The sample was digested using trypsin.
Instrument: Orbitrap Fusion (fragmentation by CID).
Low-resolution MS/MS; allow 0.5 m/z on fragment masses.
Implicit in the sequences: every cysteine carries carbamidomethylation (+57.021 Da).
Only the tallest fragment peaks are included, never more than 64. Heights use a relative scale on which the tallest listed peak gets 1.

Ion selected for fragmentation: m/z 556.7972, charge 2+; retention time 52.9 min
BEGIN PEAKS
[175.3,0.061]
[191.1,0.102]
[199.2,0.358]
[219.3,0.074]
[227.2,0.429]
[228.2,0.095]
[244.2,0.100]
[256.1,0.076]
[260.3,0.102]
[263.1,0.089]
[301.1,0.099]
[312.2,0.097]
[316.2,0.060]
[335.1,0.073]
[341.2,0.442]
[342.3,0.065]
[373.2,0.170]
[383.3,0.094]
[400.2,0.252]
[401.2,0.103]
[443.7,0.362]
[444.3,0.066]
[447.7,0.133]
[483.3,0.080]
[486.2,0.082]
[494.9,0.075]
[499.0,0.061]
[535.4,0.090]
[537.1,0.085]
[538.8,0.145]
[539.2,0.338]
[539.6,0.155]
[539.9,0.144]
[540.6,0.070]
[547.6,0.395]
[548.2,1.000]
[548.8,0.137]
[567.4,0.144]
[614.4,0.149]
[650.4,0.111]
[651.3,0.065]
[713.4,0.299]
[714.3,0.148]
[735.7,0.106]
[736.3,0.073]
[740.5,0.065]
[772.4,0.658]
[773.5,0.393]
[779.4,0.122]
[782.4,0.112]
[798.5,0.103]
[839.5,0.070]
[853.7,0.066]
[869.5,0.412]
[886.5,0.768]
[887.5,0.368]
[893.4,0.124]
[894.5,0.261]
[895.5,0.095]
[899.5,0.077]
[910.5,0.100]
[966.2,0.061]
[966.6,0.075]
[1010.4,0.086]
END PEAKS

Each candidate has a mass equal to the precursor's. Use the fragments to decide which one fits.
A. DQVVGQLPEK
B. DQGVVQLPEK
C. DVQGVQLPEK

Chosen: B (DQGVVQLPEK).

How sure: confident
Peaks accounted for: 548.2: precursor-H2O^2, 869.5: y8, 713.4: y6, 400.2: b4, 373.2: y3, 614.4: y5, 714.3: y6 iso1, 244.2: b2, 301.1: b3, 486.2: y4, 966.6: b9, 740.5: b7